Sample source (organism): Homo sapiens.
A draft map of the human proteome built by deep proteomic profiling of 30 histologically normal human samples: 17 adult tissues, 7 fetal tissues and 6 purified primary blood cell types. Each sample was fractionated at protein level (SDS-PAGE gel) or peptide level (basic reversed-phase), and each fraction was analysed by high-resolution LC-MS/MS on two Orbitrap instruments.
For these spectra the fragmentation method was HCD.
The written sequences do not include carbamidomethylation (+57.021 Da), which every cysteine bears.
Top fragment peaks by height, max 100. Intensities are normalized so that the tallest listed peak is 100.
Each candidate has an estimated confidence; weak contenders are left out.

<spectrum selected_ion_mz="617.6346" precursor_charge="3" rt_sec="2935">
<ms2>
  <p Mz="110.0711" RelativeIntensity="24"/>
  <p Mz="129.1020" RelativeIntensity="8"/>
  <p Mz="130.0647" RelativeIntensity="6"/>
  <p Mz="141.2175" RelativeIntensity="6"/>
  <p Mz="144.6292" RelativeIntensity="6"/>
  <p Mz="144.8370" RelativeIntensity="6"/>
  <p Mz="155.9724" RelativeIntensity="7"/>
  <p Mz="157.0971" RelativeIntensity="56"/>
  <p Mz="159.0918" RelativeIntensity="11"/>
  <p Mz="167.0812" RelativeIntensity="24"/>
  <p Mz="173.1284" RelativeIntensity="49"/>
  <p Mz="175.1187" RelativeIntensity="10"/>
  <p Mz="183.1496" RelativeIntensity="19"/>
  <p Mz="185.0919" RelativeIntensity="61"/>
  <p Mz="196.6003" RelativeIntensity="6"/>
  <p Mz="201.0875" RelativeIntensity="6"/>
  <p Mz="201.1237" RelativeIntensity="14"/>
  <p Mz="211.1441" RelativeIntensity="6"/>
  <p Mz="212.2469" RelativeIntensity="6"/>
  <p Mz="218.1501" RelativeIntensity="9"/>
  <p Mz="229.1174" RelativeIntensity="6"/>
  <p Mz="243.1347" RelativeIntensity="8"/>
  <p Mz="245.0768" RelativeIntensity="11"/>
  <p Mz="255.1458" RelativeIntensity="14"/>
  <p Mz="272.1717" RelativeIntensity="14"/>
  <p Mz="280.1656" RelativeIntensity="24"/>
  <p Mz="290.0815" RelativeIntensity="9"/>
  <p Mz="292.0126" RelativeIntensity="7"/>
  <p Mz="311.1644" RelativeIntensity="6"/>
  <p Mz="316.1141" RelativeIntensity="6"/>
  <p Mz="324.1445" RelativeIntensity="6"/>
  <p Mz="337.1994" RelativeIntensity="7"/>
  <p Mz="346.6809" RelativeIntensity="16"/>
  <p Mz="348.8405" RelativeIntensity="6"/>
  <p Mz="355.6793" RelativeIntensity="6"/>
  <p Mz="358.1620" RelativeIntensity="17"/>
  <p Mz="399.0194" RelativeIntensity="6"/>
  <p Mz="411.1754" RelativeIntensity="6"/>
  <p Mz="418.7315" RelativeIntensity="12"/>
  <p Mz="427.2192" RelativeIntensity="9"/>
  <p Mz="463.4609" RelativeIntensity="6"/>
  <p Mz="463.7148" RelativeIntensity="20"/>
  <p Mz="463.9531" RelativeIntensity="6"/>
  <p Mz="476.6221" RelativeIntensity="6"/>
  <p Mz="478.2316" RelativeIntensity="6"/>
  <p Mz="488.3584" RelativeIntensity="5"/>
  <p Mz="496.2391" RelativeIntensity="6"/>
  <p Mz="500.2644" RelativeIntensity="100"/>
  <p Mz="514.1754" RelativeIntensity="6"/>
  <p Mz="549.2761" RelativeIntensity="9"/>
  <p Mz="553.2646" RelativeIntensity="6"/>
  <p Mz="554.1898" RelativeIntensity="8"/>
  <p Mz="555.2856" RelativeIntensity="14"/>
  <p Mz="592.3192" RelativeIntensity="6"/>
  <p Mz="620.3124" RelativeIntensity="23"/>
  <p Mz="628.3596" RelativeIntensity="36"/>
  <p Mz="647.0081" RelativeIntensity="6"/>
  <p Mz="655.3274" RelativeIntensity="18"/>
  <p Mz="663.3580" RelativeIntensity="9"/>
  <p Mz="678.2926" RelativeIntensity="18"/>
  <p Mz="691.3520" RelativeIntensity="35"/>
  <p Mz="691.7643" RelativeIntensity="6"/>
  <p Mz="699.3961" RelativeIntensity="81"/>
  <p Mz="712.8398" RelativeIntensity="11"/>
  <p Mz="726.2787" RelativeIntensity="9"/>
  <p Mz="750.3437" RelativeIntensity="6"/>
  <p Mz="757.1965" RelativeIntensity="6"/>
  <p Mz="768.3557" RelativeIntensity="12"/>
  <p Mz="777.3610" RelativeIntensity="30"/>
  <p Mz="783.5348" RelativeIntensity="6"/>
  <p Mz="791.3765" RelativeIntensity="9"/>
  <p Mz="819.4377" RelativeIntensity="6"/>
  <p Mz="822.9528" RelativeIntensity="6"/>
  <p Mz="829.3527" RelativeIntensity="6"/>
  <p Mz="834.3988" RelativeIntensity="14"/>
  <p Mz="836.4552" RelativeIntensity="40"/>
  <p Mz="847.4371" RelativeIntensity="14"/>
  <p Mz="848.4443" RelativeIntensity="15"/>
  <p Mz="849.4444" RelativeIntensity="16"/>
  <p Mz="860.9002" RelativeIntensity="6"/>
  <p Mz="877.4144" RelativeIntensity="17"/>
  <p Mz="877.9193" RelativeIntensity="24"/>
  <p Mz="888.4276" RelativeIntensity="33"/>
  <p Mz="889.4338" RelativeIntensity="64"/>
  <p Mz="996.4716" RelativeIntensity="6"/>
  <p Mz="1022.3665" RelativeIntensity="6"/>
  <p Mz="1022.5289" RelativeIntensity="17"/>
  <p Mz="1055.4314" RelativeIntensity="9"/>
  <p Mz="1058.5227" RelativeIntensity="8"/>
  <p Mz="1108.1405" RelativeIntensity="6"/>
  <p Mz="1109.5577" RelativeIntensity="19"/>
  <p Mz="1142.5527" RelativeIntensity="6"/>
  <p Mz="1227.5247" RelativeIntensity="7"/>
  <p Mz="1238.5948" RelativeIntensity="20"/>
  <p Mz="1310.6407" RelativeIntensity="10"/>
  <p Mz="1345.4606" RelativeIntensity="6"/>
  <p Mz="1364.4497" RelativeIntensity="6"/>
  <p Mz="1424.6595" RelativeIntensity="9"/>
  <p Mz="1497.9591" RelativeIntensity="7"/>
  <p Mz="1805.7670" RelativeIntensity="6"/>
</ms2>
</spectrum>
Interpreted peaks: 110.07 -> H immonium; 157.10 -> a2; 159.09 -> W immonium; 167.08 -> b2-H2O; 173.13 -> int. SI-CO; 175.12 -> y1; 185.09 -> b2; 201.09 -> int. AE; 201.12 -> int. SI; 243.13 -> int. IE; 245.08 -> int. ED; 255.15 -> y2-NH3; 272.17 -> y2; 280.17 -> b3-H2O; 316.11 -> int. EDA; 324.14 -> int. WH; 337.20 -> int. HAK; 358.16 -> int. IED; 411.18 -> int. SWH; 418.73 -> y7^2; 427.22 -> b4; 500.26 -> y4; 555.29 -> y9^2; 628.36 -> y5; 655.33 -> y11^2; 699.40 -> y6; 712.84 -> y12^2; 768.36 -> y13-H2O^2; 777.36 -> y13^2; 829.35 -> b8; 836.46 -> y7; 877.41 -> y15^2; 877.92 -> y15^2+i; 1022.53 -> y8; 1109.56 -> y9; 1424.66 -> y12
Best match: PSIEDAESWHAKPMPR - confident, 99%
Modifications: none
Formula: C81H123N23O25S
Intensity explained: 56%
Source protein: Transketolase-like protein 1 (TKTL1, P51854)
Position in protein: 223-238
Taxon: Homo sapiens
Observed mass: 1849.882 Da
Residues whose order the peaks leave open: A6-E7, P13-M14